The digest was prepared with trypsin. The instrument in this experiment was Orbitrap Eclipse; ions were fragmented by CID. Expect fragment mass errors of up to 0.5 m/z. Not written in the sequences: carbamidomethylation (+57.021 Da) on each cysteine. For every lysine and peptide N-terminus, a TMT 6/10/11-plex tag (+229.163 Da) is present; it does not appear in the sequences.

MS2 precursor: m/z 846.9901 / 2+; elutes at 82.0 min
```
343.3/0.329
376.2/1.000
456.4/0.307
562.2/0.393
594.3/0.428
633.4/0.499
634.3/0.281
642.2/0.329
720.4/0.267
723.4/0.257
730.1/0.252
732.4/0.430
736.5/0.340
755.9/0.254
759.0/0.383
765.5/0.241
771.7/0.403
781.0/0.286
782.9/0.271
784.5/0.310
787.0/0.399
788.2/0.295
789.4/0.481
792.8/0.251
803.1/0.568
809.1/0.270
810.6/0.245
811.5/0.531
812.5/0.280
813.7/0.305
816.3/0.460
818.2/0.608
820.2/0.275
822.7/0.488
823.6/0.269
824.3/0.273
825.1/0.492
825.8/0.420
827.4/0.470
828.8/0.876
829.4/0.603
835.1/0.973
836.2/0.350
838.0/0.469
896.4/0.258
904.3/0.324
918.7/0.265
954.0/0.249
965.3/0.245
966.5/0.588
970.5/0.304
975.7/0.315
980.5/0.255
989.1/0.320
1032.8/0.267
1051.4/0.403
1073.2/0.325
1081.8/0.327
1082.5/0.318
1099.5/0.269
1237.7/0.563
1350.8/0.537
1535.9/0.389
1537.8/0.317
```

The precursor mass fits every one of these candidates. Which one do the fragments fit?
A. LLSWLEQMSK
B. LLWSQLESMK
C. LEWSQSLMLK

Option B. How many b and y ions match? 7 for A, 12 for B and 5 for C.

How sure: very high
Assignments: 343.3: b1, 376.2: y1, 456.4: b2, 594.3: y3, 723.4: y4, 838.0: prec-H2O++, 970.5: b6, 1051.4: y7, 1099.5: b7, 1237.7: y8, 1350.8: y9